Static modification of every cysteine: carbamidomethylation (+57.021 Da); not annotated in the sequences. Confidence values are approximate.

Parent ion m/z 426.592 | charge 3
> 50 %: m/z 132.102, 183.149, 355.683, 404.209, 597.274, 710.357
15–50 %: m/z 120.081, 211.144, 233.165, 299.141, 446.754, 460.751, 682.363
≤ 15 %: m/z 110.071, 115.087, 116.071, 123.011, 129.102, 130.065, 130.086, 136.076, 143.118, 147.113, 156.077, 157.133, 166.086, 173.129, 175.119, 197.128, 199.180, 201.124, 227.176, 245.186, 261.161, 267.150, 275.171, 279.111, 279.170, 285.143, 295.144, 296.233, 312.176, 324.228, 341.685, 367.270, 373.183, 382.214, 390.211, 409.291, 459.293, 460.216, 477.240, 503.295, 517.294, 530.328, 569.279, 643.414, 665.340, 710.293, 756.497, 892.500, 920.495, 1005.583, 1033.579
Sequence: RTDSHIPILIL
Probability: 99%
Mods: none | Calculated monoisotopic mass: 1276.7503 Da | Bonds covered: 8 of 10 | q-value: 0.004 | Specificity: one end was not made by the enzyme | Residues whose order the peaks leave open: R1-D3
Ions assigned: 110.071 is imm(H), 132.102 is y(1), 183.149 is internal IP-CO, 211.144 is internal IP, 227.176 is y(2)-H2O, 245.186 is y(2), 299.141 is b(5) 2+, 324.228 is internal IPI, 355.683 is b(6) 2+, 373.183 is b(3), 404.209 is b(7) 2+, 460.216 is b(4), 460.751 is b(8) 2+, 517.294 is b(9) 2+, 569.279 is a(5), 597.274 is b(5), 682.363 is a(6), 710.357 is b(6), 892.500 is a(8), 920.495 is b(8), 1005.583 is a(9), 1033.579 is b(9)

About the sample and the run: Digested with trypsin. The mass spectrometer used was Orbitrap Exploris 480, with HCD as the fragmentation method.